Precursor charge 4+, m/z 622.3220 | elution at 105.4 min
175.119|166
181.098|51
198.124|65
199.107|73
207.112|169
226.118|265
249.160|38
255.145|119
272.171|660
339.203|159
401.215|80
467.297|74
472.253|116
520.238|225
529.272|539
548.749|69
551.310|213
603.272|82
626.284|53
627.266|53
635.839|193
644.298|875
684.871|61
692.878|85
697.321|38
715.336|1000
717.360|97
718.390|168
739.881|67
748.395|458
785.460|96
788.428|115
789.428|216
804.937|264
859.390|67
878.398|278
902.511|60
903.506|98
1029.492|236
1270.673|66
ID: KGQSSDQQGLKLPQIYAN(deam)GAEPR
Posterior probability: 99%
Mods: deamidation on N18; Chemical formula: C106H172N32O37; Calculated monoisotopic mass: 2485.2561 Da; Share of listed intensity explained: 76%; Bond coverage: 13 of 22; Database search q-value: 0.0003; Observed mass: 2485.259 Da
Marked peaks: [(715.336, "y_7"), (644.298, "y_6"), (272.171, "y_2"), (529.272, "y_5"), (748.395, "b_14²⁺"), (878.398, "y_8"), (226.118, "internal PQ"), (804.937, "b_15²⁺"), (1029.492, "b_10"), (635.839, "b_12²⁺"), (175.119, "y_1"), (339.203, "internal LPQ"), (255.145, "y_2-NH3"), (472.253, "y_4"), (603.272, "b_6"), (401.215, "b_4"), (467.297, "internal KLPQ"), (859.390, "b_8"), (739.881, "b_14-NH3²⁺"), (1270.673, "b_12"), (198.124, "internal PQ-CO"), (626.284, "y_6-H2O"), (627.266, "y_6-NH3"), (697.321, "y_7-H2O")]

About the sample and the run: The peptides result from digestion with trypsin. The measurements used Q Exactive as the mass spectrometer and HCD for fragmentation.